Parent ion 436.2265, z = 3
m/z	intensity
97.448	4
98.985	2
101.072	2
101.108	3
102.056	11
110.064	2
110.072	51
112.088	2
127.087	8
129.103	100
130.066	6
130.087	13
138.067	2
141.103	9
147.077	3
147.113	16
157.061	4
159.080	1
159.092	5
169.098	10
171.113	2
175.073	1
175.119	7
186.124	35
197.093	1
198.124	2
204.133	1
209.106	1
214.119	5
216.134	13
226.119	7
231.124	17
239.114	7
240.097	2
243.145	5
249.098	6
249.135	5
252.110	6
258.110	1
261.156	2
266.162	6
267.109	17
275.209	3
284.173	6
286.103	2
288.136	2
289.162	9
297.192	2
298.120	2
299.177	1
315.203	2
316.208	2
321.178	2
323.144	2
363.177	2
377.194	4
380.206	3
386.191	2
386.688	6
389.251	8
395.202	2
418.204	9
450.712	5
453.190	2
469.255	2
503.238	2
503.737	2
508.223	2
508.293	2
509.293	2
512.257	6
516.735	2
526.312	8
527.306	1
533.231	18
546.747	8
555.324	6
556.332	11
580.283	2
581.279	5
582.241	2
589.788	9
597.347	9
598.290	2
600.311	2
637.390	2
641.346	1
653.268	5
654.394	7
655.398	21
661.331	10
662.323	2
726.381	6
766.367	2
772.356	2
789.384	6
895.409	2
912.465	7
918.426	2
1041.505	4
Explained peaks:
ion	m/z
y1 +K	147.11
y2 +K	275.21
y3 +N	389.25
y4 +H	526.31
y5 +A	597.35
y5(2+)	299.18
y6 +E	726.38
y7 +W	912.47
y8 +E	1041.51
y9(2+) +H	589.79
b2 +KH	266.16
b3 +E	395.20
b4 +W	581.28
b7 +EAH	918.43
b8(2+) +N	516.74
y1-18	129.10
y1-17	130.09
y8-18(2+)	512.26
b2-17	249.14
b3-18	377.19
b7-18(2+)	450.71
b8-17(2+)	508.22
a1	101.11
int(AHN)	323.14
int(HNK)	380.21
int(HEW)	453.19
immonium E	102.06
immonium H	110.07
immonium W	159.09
Shortlist:
  KHEWEAHNKK 0.99
Chemical formula: C58H87N19O16 | Theoretical neutral mass: 1305.6578 Da | Precursor error: -0.1 ppm | Intensity explained: 45% | Bonds covered: 9 of 9 | Measured neutral mass: 1305.658 Da

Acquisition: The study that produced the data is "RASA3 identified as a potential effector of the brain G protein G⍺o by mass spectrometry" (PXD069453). This one is from Mus musculus. The sample: material: whole brain lysate immunoprecipitate; treatment: anti-Gαo IP, GDP; dose: 100 µM nucleotide; extract: gel plug in-gel tryptic digest. Enzymatic digestion was performed using trypsin. The instrument was Q Exactive Plus.